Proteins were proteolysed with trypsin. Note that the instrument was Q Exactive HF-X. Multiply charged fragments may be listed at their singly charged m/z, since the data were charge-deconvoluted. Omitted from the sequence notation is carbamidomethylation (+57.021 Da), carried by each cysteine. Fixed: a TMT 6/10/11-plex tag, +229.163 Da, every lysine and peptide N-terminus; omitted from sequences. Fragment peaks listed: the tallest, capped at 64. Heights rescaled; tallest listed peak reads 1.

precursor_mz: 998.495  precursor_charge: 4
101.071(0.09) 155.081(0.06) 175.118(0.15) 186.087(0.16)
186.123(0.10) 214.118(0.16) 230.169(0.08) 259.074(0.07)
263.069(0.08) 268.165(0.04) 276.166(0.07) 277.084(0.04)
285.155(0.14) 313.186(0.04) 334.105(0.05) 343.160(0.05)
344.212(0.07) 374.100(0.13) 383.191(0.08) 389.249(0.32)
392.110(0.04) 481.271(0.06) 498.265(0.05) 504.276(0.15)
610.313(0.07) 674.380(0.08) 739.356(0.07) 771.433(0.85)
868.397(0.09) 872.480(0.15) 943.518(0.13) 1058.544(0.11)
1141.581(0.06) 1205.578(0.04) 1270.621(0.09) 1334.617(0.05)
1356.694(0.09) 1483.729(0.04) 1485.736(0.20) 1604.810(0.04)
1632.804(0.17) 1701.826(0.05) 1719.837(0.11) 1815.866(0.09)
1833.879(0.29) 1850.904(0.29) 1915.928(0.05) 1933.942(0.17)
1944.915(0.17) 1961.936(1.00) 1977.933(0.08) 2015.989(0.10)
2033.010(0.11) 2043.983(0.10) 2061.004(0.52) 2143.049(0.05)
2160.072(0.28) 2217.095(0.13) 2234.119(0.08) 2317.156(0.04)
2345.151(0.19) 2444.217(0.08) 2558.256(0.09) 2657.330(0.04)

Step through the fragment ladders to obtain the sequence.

The precursor ion at m/z 998.495 carries charge 4+, so its neutral mass is 3989.951 Da.

The y series is read from the C-terminus and starts from water plus a proton (19.018):
y1 175.118: +156.100 = R
y2 276.166: +101.048 = T
y3 389.249: +113.083 = L/I
y4 504.276: +115.027 = D
y6 674.380: +170.104 = a gap that may be A + V, or G + L/I (this step gives no order)
y7 771.433: +97.053 = P
y8 872.480: +101.047 = T
y9 943.518: +71.038 = A
y10 1058.544: +115.026 = D
y11 1205.578: +147.034 = M(+15.99)
y12 1334.617: +129.039 = E
Delta (MH+ - last y): 2656.34 = a stretch of undetermined residues

The b ladder begins at 1.007 (a proton) and is read from the N-terminus:
b1 344.212: +343.205 = N with the terminal +229.16
b2 481.271: +137.059 = H
b3 610.313: +129.042 = E
b4 739.356: +129.043 = E
b5 868.397: +129.041 = E
b7 1356.694: +488.297 = a gap that may be K(+229.16) + M (this step gives no order)
b8 1485.736: +129.042 = E
b9 1632.804: +147.068 = F
b10 1719.837: +87.033 = S
b11 1833.879: +114.042 = N
b12 1961.936: +128.057 = Q
b13 2061.004: +99.068 = V
b14 2160.072: +99.068 = V
b15 2217.095: +57.023 = G
b16 2345.151: +128.056 = Q
b17 2444.217: +99.066 = V
b18 2558.256: +114.039 = N
b19 2657.330: +99.074 = V

That gives NHEEE[488.297 Da]EFSNQVVGQVNVEM(+15.99)DATP[170.104 Da]DLTR; these steps do not settle the rest. Read L as L or I.

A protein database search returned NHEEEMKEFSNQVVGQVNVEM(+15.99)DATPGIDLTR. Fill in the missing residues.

488.297 Da is MK(+229.16), whose residues add up to 488.298.
170.104 Da is GI, whose residues add up to 170.106.
The peptide's calculated mass is 3989.950 Da.

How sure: 0.99
Marked peaks: 101.071 immonium Q, 155.081 internal PG, 175.118 y1, 186.087 internal GQ, 186.123 y3-H2O^2, 214.118 internal VN, 230.169 intact tag, 259.074 internal EM(+15.99)-H2O, 263.069 internal M(+15.99)D, 268.165 internal PGI, 276.166 y2, 277.084 internal EM(+15.99), 285.155 internal VGQ, 313.186 internal VNV, 334.105 internal M(+15.99)DA, 343.160 internal NVE, 344.212 b1, 374.100 internal EM(+15.99)D-H2O, 383.191 internal PGID, 389.249 y3, 392.110 internal EM(+15.99)D, 481.271 b2, 504.276 y4, 610.313 b3, 674.380 y6, 739.356 b4, 771.433 y7, 868.397 b5, 872.480 y8, 943.518 y9, 1058.544 y10, 1141.581 y11-CH4SO, 1205.578 y11, 1270.621 b18-H2O^2, 1334.617 y12, 1356.694 b7, 1483.729 y14-CH4SO, 1485.736 b8, 1604.810 a9, 1632.804 b9, 1701.826 b10-H2O, 1719.837 b10, 1815.866 b11-H2O, 1833.879 b11, 1933.942 a12, 1944.915 b12-NH3, 1961.936 b12, 2033.010 a13, 2043.983 b13-NH3, 2061.004 b13, 2143.049 b14-NH3, 2160.072 b14, 2217.095 b15, 2317.156 a16, 2345.151 b16, 2444.217 b17, 2558.256 b18, 2657.330 b19